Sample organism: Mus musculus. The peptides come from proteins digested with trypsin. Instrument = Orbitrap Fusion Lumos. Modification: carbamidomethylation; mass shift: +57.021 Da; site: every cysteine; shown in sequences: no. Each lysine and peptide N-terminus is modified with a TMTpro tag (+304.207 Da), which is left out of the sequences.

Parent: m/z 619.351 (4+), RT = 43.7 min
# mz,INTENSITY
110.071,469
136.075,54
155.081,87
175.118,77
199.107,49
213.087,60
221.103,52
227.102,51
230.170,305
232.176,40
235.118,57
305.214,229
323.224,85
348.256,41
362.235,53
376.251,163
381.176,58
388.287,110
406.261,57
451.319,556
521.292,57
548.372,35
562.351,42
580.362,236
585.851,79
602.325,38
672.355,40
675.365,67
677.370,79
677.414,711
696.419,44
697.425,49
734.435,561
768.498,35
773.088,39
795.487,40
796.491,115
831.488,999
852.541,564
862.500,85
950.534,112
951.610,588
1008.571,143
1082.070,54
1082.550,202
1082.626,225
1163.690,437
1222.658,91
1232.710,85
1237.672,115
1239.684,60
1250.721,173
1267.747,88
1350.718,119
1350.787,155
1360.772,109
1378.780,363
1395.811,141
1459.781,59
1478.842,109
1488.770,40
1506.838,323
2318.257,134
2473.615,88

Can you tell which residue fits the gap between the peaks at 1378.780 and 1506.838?
The step is 128.058; glutamine (Q) has residue mass 128.059 and matches it.

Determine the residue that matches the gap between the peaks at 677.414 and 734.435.
Subtraction gives 57.021, which matches the residue mass of glycine (G) (57.021).

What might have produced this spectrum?
* KDVPDSQQHPGPEK (99%)

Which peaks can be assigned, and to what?
831.488  y5
677.414  y3
951.610  b3
852.541  b2
734.435  y4
451.319  y1
110.071  imm(H)
1163.690  b5
1378.780  b7
1506.838  b8
580.362  y2
305.214  intact tag
1250.721  b6
1350.787  a7
950.534  y6-18
1360.772  b7-18
1478.842  a8
155.081  PG internal
1232.710  b6-18
675.365  b13(3+)
213.087  PD internal
381.176  PGPE internal
235.118  HP internal
227.102  PE internal
199.107  PE-28 internal
562.351  y2-18